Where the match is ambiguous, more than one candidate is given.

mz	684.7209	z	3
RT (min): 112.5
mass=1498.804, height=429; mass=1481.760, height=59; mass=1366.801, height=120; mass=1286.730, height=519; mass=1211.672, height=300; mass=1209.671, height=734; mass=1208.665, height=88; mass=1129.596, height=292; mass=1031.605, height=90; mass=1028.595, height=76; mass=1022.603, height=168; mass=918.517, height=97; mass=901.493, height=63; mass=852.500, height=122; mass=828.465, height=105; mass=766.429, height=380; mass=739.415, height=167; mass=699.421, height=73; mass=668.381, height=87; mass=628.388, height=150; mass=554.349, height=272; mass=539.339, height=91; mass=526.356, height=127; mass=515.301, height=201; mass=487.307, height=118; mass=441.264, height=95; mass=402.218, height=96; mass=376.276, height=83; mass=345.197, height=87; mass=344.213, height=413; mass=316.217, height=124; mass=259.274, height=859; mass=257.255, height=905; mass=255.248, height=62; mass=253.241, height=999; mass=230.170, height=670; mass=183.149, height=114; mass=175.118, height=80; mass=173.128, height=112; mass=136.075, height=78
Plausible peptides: {"[TMT6plex]-NPLPDPSAIEQEK[TMT6plex]R": "99%"}
Modified residues: a TMT 6/10/11-plex tag on the N-terminus and a TMT 6/10/11-plex tag on K13
Molecular formula: C84[13C]8H152N22[15N]2O28
Matched intensity: 35%
Cleavages seen: 7 of 13
Protein's organism: Mytilus galloprovincialis
Neutral mass: 2051.141 Da
Interpreted peaks: 230.170 [intact tag] | 1286.730 [y9] | 1498.804 [y11] | 344.213 [b1] | 766.429 [b5] | 554.349 [b3] | 526.356 [a3] | 316.217 [a1] | 918.517 [y5] | 441.264 [b2] | 1031.605 [y6] | 175.118 [y1] | 901.493 [y5-NH3]

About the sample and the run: Sampled organism(s): Mytilus galloprovincialis. Sample conditions: run type: fraction series; material: gills; mixed conditions: control, solvent control (acetone) and TDCPP 10 µg/L at 7 and 28 days; extract: high pH reversed-phase peptide fraction; fraction: fraction 4. The protease used was trypsin. Acquisition was done on LTQ Orbitrap Elite.